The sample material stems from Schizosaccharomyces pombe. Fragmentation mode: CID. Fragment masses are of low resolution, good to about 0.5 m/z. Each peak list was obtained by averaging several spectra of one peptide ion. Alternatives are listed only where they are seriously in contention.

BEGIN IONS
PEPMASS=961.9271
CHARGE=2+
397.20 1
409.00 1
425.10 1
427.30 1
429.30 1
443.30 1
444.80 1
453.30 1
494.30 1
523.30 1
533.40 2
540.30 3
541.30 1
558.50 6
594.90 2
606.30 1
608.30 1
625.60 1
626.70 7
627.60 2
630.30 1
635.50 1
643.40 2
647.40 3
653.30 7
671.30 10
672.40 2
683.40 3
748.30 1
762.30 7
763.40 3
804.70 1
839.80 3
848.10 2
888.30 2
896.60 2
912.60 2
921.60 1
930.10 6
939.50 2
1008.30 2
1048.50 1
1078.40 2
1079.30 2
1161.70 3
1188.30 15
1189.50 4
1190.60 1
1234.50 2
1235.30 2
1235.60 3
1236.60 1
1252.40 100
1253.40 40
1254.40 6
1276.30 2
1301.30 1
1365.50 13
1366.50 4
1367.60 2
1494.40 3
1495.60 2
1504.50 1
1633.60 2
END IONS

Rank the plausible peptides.
LDSLEIPM[+15.9949]M[+15.9949]VDNNEDR [confident, 99%]

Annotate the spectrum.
{"540.30": "b5-H2O", "541.30": "b5-H2O iso1", "626.70": "y10(2+)", "647.40": "y5", "653.30": "b6-H2O", "671.30": "b6", "672.40": "b6 iso1", "683.40": "y11(2+)", "762.30": "y6", "763.40": "y6 iso1", "848.10": "y14(2+)", "1008.30": "y8", "1161.70": "b10", "1234.50": "y10-H2O", "1235.30": "y10-H2O iso1", "1235.60": "y10-NH3", "1236.60": "y10-NH3 iso1", "1252.40": "y10", "1253.40": "y10 iso1", "1365.50": "y11", "1366.50": "y11 iso1", "1494.40": "y12", "1495.60": "y12 iso1"}